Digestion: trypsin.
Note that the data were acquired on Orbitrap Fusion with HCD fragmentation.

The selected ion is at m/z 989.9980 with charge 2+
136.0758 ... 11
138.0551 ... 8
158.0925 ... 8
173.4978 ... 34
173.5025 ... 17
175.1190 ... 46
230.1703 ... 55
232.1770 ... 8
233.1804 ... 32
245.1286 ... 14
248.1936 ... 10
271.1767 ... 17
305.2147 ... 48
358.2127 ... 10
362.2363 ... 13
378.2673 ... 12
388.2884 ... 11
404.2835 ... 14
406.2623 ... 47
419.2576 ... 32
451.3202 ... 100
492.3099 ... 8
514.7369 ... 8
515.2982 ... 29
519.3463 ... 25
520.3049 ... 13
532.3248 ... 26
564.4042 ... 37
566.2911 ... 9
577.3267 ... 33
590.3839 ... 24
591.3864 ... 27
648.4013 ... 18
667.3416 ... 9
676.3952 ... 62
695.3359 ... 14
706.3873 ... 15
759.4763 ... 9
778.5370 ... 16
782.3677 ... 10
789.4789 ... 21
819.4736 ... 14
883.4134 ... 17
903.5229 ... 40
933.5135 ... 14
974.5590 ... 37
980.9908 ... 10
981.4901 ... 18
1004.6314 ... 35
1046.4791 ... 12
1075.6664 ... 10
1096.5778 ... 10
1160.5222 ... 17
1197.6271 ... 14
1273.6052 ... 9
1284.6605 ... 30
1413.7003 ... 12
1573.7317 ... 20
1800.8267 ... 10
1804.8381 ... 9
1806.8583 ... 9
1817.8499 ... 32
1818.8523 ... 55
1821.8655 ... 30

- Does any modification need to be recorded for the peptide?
  Yes, the peptide is modified: a TMTpro tag on the N-terminus and carbamidomethylation on C2.

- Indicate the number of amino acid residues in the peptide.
  14 residues long.

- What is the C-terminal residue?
  R = arginine.

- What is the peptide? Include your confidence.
  [TMTpro]-TC[Carbamidomethyl]ESTYNLSSPFLR (99%)

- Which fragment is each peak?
  136.08: immonium Y; 158.09: y1-NH3+; 175.12: y1+; 271.18: y2-NH3+; 305.21: cleaved tag; 358.21: int PFL; 378.27: a1+; 406.26: b1+; 515.30: y4-NH3+; 532.32: y4+; 566.29: b2+; 667.34: a3+; 695.34: b3+; 706.39: y6+; 782.37: b4+; 819.47: y7+; 883.41: b5+; 933.51: y8+; 980.99: precursor-H2O++; 981.49: precursor-NH3++; 1046.48: b6+; 1096.58: y9+; 1160.52: b7+; 1197.63: y10+; 1273.61: b8+; 1284.66: y11+; 1413.70: y12+; 1573.73: y13+

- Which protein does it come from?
  Proteasome assembly chaperone 1 (Psmg1, A0A8I6A4K6), residues 195 to 208 (shared; other genes: 1).

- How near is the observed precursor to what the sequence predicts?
  Referenced to the computed m/z of 989.9968, the error is +1.2 ppm.

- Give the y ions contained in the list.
  y1, y4, y6, y7, y8, y9, y10, y11, y12 and y13.

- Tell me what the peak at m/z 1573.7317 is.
  That's y13+ at m/z 1573.7317, in other words the last 13 residues (CESTYNLSSPFLR), charge 1+.